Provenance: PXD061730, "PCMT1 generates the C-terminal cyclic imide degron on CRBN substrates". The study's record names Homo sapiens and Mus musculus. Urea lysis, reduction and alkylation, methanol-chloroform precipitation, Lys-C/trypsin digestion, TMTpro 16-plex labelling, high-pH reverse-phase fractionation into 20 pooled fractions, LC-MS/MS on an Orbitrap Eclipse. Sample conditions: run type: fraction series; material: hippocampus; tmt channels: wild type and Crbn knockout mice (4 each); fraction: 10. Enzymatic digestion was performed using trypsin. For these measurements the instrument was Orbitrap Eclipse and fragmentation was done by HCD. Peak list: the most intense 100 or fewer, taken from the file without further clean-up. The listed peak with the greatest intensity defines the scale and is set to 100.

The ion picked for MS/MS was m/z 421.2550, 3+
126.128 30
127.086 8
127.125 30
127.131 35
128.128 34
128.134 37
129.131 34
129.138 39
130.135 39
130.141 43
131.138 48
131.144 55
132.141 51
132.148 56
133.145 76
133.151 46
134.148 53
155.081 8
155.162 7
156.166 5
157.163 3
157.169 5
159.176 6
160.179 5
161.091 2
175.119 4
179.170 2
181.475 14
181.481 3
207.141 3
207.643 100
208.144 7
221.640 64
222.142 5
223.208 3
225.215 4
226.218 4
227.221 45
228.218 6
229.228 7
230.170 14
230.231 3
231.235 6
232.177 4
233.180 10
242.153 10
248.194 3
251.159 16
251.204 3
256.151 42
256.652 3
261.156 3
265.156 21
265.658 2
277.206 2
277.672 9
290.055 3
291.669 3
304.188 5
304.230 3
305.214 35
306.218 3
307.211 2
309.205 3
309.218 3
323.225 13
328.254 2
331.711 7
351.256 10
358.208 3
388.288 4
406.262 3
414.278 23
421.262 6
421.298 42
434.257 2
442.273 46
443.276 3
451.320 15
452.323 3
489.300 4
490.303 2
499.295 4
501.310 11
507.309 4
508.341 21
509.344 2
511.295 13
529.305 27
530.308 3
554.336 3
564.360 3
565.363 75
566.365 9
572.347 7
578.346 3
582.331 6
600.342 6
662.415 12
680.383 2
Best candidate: [TMTpro]-HSAPGGK[TMTpro] 99%
Modified residues: a TMTpro tag on the N-terminus and a TMTpro tag on K7 | Elemental formula: C43[13C]14H94N12[15N]4O15 | Calculated mass: 1260.7436 Da | Error: -0.3 ppm | Source protein: MAP7 domain-containing protein 2 (Map7d2, A2AG50) | Species: Mus musculus | Measured neutral mass: 1260.743 Da | Residues whose order the peaks leave open: none
Peaks accounted for:
mz,ion
451.320,y1
508.341,y2
565.363,y3
662.415,y4
331.711,y4++
442.273,b1
221.640,b1++
529.305,b2
265.156,b2++
600.342,b3
511.295,b2-H2O
256.151,b2-H2O++
582.331,b3-H2O
291.669,b3-H2O++
414.278,a1
501.310,a2
572.347,a3
127.086,int(PG-CO)
155.081,int(PG)
305.214,cleaved tag
126.128,tag reporter
127.125,tag reporter
127.131,tag reporter
128.128,tag reporter
128.134,tag reporter
129.131,tag reporter
129.138,tag reporter
130.135,tag reporter
130.141,tag reporter
131.138,tag reporter
131.144,tag reporter
132.141,tag reporter
132.148,tag reporter
133.145,tag reporter
133.151,tag reporter
134.148,tag reporter
222.142,b1++ isotope
256.652,b2-H2O++ isotope
265.658,b2++ isotope
306.218,cleaved tag isotope
443.276,b1 isotope
452.323,y1 isotope
509.344,y2 isotope
530.308,b2 isotope
566.365,y3 isotope